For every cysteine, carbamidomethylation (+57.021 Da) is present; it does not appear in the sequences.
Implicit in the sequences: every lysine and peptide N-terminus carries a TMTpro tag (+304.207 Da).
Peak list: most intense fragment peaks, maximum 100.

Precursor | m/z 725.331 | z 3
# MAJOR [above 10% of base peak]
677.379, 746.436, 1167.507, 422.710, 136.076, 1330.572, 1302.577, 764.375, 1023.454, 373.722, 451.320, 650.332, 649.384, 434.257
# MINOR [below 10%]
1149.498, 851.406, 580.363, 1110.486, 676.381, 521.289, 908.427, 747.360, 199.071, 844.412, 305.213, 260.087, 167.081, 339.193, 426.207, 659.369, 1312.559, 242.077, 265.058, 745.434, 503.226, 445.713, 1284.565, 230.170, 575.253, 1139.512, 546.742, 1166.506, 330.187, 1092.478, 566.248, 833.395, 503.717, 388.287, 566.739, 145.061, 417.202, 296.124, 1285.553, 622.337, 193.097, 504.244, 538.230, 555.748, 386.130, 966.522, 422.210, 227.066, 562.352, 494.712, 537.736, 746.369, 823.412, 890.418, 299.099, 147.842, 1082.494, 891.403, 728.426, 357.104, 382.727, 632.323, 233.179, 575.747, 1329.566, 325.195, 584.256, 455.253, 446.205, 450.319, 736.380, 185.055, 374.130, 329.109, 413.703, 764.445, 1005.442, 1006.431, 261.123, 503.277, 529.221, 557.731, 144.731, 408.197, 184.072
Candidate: ESENSGDSGYPS(+79.97)EK (very strong, 99%)
Modified residues: phosphorylation on S12
Theoretical neutral mass: 2172.9709 Da
Intensity explained: 69%
Bond coverage: 13 of 13
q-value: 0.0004
From protein: Eukaryotic elongation factor 2 kinase (EEF2K, O00418)
Location: 434-447
Species: Homo sapiens
Assignments:
* 136.076 = imm. Y
* 145.061 = int SG
* 242.077 = int SGD-H2O
* 260.087 = int SGD
* 261.123 = int YP
* 265.058 = int PS(+79.97)
* 305.213 = cleaved tag
* 325.195 = y3-H3PO4++
* 373.722 = y4-H3PO4++
* 374.130 = int NSGD
* 413.703 = y4-H2O++
* 422.710 = y4++
* 434.257 = b1+
* 451.320 = y1+
* 455.253 = y5-H3PO4++
* 503.277 = b2-H2O+
* 504.244 = y5++
* 521.289 = b2+
* 562.352 = y2-H2O+
* 580.363 = y2+
* 622.337 = a3+
* 632.323 = b3-H2O+
* 649.384 = y3-H3PO4+
* 650.332 = b3+
* 736.380 = a4+
* 746.369 = b4-H2O+
* 746.436 = y4-H3PO4+
* 747.360 = y3+
* 764.375 = b4+
* 823.412 = a5+
* 833.395 = b5-H2O+
* 844.412 = y4+
* 851.406 = b5+
* 890.418 = b6-H2O+
* 891.403 = b6-NH3+
* 908.427 = b6+
* 966.522 = y6-H3PO4+
* 1005.442 = b7-H2O+
* 1006.431 = b7-NH3+
* 1023.454 = b7+
* 1082.494 = a8+
* 1092.478 = b8-H2O+
* 1110.486 = b8+
* 1139.512 = a9+
* 1149.498 = b9-H2O+
* 1167.507 = b9+
* 1302.577 = a10+
* 1312.559 = b10-H2O+
* 1330.572 = b10+

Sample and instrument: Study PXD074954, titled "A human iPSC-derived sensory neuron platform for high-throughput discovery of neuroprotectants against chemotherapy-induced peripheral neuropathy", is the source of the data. The sample was sourced from Homo sapiens. Sample details: run type: fraction series; extract: Fe-NTA phosphopeptide enrichment; fraction: 17. The proteins had been digested by trypsin. Acquisition details: instrument Orbitrap Ascend, fragmentation HCD.